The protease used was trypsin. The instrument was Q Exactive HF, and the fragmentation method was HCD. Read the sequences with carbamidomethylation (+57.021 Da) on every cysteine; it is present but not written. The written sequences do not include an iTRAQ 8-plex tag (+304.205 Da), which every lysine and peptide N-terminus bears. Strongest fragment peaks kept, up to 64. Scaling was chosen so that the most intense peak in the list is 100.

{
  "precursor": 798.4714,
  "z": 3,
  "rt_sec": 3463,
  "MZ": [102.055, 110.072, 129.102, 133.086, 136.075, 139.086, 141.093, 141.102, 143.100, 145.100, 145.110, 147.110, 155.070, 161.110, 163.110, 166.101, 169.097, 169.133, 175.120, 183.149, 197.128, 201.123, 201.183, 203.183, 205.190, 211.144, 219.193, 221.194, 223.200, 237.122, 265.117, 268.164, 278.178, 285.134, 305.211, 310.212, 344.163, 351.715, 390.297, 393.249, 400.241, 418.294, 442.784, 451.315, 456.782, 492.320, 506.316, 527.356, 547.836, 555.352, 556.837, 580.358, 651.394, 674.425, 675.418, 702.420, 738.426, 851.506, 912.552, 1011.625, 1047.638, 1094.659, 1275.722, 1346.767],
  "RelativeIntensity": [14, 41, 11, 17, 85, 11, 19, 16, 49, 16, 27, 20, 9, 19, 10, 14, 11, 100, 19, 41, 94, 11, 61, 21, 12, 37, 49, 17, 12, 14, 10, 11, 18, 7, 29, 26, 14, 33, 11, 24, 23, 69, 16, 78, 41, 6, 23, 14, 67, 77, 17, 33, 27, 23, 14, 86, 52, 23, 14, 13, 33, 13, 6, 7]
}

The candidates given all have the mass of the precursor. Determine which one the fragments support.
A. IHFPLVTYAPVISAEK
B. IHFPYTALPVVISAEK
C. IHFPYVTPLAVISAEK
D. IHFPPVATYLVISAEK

Candidate A.

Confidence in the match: 0.99
Interpreted peaks: {"102.055": "E immonium", "110.072": "H immonium", "136.075": "Y immonium", "141.102": "int AP-CO", "169.097": "int AP", "169.133": "int PV-CO", "183.149": "int PL-CO", "197.128": "int PV", "201.123": "int VT", "211.144": "int PL", "237.122": "int TY-CO", "265.117": "int TY", "268.164": "int APV", "278.178": "b2 2+", "285.134": "int HF", "305.211": "tag ion", "310.212": "int PLV", "351.715": "b3 2+", "390.297": "a1", "400.241": "b4 2+", "418.294": "b1", "451.315": "y1", "456.782": "b5 2+", "506.316": "b6 2+", "527.356": "a2", "547.836": "b7-H2O 2+", "555.352": "b2", "556.837": "b7 2+", "580.358": "y2", "651.394": "y3", "674.425": "a3", "702.420": "b3", "738.426": "y4", "851.506": "y5", "912.552": "b5", "1011.625": "b6", "1047.638": "y7", "1094.659": "b7-H2O", "1275.722": "b8", "1346.767": "b9"}